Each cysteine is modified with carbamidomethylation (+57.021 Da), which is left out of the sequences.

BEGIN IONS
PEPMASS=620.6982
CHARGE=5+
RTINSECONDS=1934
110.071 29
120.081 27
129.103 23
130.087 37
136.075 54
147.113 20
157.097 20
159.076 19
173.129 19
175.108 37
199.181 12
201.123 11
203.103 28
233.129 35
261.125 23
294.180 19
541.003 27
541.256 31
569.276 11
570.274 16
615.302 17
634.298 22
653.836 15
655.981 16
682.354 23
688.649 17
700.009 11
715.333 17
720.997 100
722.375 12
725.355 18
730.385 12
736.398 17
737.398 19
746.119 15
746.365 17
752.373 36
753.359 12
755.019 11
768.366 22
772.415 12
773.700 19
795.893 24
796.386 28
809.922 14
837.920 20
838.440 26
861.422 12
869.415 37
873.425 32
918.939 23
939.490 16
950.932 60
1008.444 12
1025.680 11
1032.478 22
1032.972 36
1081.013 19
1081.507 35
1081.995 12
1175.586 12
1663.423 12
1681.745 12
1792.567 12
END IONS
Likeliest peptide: TTAAHSLVGTPYYM[Oxidation]SPERIHENGYNFK
Chance of being right: 99%
Formula: C138H203N37O43S; Calculated mass: 3098.4556 Da; Error: -0.3 ppm; Cleavages seen: 15 of 26; Neutral mass: 3098.455 Da; Residues whose order the peaks leave open: A3-H5, P16-I19, H20-N25
Fragment ions: 110.071 (Imm-H), 120.081 (Imm-F), 129.103 (y1-H2O), 130.087 (y1-NH3), 136.075 (Imm-Y), 147.113 (y1), 157.097 (int. VG), 159.076 (int. GT), 173.129 (int. SL-CO), 175.108 (a2), 201.123 (int. SL), 203.103 (b2), 233.129 (int. PY-CO), 261.125 (int. PY), 294.180 (y2), 569.276 (b6), 634.298 (y15(3+)), 682.354 (b7), 688.649 (y16(3+)), 720.997 (y17(3+)), 746.365 (b14-H2O(2+)), 752.373 (y12(2+)), 773.700 (y19(3+)), 795.893 (y13(2+)), 838.440 (b9), 869.415 (y14(2+)), 873.425 (y22(3+)), 918.939 (y15-CH4SO(2+)), 939.490 (b10), 950.932 (y15(2+)), 1008.444 (y8), 1032.478 (y16(2+)), 1032.972 (y16(2+) M+1), 1081.013 (y17(2+)), 1081.507 (y17(2+) M+1)

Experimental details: This sample is of Homo sapiens origin. Fragmentation by HCD.